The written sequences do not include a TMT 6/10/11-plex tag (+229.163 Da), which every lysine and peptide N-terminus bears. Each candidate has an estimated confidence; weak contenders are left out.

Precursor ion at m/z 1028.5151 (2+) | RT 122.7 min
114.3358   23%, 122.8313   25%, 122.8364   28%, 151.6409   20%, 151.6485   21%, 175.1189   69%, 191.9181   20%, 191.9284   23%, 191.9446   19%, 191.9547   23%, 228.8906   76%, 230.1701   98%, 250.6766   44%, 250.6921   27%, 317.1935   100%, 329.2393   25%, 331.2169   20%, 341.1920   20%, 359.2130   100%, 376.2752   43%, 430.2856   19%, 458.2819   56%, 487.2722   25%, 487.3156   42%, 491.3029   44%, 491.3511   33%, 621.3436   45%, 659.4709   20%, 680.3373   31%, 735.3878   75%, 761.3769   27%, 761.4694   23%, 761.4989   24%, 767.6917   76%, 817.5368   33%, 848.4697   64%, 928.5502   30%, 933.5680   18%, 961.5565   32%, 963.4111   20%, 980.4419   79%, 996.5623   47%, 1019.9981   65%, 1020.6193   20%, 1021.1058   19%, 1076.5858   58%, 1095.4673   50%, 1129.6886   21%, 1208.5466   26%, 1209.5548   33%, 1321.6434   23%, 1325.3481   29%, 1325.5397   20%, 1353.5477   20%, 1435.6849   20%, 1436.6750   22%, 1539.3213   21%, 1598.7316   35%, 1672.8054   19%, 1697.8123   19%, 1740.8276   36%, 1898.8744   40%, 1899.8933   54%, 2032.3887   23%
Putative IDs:
#1 EVYNLIDNGETFDAAR [0.99]
Molecular formula: C87[13C]4H139N22[15N]O31; Share of listed intensity explained: 48%; Observed mass: 2055.016 Da; Order not fixed by the main ion series: N8-E10, T11-D13
Assignments: 175.1189 (y1), 230.1701 (whole tag), 317.1935 (y3), 331.2169 (a1), 359.2130 (b1), 430.2856 (a2), 458.2819 (b2), 621.3436 (b3), 680.3373 (y6), 735.3878 (b4), 848.4697 (b5), 961.5565 (b6), 963.4111 (y9-NH3), 980.4419 (y9), 1019.9981 (precursor-NH3 2+), 1076.5858 (b7), 1095.4673 (y10), 1208.5466 (y11), 1209.5548 (y11 iso1), 1321.6434 (y12), 1435.6849 (y13), 1598.7316 (y14), 1697.8123 (y15)

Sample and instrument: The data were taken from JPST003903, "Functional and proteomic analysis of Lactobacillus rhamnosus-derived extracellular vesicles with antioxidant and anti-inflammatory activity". Material from Lacticaseibacillus rhamnosus was analysed. Conditions of this sample: strain: BS-Pro-8 (KCTC 15876BP); material: bacterial vesicles (extracellular vesicles and cell-derived vesicles, pooled); method: TMT 6-plex, nano-LC C18, Orbitrap Exploris 480; tmt channels: extracellular vesicles and cell-derived vesicles. Cleavage enzyme: trypsin. Method used for fragmentation: HCD.